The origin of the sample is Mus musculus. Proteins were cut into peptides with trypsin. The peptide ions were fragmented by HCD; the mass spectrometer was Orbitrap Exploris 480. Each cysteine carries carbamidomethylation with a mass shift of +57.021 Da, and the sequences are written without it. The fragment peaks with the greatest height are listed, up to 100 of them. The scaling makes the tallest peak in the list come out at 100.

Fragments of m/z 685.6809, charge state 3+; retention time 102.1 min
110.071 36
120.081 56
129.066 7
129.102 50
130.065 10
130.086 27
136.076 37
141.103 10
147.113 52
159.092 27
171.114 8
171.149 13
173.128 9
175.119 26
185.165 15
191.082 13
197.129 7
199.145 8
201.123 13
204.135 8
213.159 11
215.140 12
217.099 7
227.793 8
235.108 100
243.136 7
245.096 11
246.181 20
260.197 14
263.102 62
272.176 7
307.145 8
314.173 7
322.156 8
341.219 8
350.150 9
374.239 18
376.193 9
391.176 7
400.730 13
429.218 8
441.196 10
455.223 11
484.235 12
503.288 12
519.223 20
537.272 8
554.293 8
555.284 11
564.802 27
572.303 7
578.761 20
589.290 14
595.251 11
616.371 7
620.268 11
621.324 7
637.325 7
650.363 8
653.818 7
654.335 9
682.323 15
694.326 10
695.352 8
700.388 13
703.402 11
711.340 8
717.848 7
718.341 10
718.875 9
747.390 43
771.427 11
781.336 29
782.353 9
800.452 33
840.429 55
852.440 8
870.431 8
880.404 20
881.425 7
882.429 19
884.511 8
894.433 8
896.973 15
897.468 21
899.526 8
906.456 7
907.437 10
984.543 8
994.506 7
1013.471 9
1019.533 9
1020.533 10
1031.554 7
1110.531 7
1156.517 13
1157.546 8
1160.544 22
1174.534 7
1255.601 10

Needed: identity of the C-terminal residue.
Lysine [K].

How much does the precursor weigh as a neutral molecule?
2054.021 Da, from (m/z − 1.00728) × 3.

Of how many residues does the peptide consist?
Peptide length = 18 residues.

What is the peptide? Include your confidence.
DFIWGHREDVPSLEGAVK, 0.99

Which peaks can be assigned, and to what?
imm(H): 110.07
imm(F): 120.08
int(GA): 129.07
y1-H2O: 129.10
y1-NH3: 130.09
y1: 147.11
imm(W): 159.09
int(AV): 171.11
int(SL-CO): 173.13
int(VP): 197.13
int(SL): 201.12
a2: 235.11
y5-H2O++: 243.14
b2-H2O: 245.10
y2: 246.18
b2: 263.10
y4: 374.24
b3: 376.19
y8++: 400.73
int(EDVP): 441.20
y5: 503.29
int(WGHR): 537.27
y11++: 572.30
b9++: 578.76
y6: 616.37
y7: 703.40
b12-H2O++: 711.34
y13++: 718.88
y14++: 747.39
y8: 800.45
y15++: 840.43
b7-H2O: 894.43
y16++: 896.97
y16++ isotope: 897.47
y9: 899.53
b9: 1156.52
b10: 1255.60

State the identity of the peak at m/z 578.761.
The identity of the m/z 578.761 peak is b9++: the first 9 residues (DFIWGHRED), charge 2+.

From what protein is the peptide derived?
GDP-fucose protein O-fucosyltransferase 2 (Pofut2, Q8VHI3), residues 297 to 314.